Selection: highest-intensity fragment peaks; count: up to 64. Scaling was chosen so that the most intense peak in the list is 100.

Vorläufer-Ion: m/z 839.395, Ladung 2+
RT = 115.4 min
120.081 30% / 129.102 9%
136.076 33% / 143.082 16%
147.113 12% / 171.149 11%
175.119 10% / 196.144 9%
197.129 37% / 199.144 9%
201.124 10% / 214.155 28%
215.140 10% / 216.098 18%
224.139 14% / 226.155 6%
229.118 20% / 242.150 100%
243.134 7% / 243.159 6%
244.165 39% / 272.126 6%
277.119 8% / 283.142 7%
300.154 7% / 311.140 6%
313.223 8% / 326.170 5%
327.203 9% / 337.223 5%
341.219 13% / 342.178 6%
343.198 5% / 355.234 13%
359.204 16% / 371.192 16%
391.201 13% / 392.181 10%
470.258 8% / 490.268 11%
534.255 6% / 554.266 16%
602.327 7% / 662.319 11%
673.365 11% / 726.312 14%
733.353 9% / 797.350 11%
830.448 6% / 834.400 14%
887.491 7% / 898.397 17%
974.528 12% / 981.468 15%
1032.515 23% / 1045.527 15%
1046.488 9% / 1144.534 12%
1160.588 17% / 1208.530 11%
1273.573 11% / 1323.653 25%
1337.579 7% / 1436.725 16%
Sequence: AAVVEYFTAGDYM[Oxidation]PK (99%)
Modified residues: oxidation on M13
Chemical formula: C77H112N16O24S
Intensity explained: 63%
Bond coverage: 11 of 14
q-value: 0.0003
From protein: Solute carrier family 12 member 9 (CELE_T04B8.5, O44846)
Taxon: Caenorhabditis elegans
Neutral mass: 1676.775 Da
Residues the ladder does not order: Y6-F7, G10-D11
Peak annotations:
120.081: immonium F
129.102: y1-H2O
136.076: immonium Y
143.082: b2
147.113: y1
171.149: int. VV-CO
199.144: int. VV
201.124: int. VE-CO
214.155: a3
224.139: b3-H2O
226.155: y2-H2O
229.118: int. VE
242.150: b3
244.165: y2
283.142: int. YF-CO
311.140: int. YF
313.223: a4
327.203: y3-CH4SO
341.219: b4
391.201: y3
392.181: int. VEY
470.258: b5
490.268: y4-CH4SO
554.266: y4
662.319: y6-CH4SO
726.312: y6
733.353: y7-CH4SO
797.350: y7
834.400: y8-CH4SO
898.397: y8
981.468: y9-CH4SO
1144.534: y10-CH4SO
1208.530: y10
1273.573: y11-CH4SO
1337.579: y11

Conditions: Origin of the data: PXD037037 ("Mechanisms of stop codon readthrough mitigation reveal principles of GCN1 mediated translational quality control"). The study's record names Caenorhabditis elegans and Homo sapiens. The proteins were cleaved with trypsin. Acquisition: HCD on Q Exactive HF.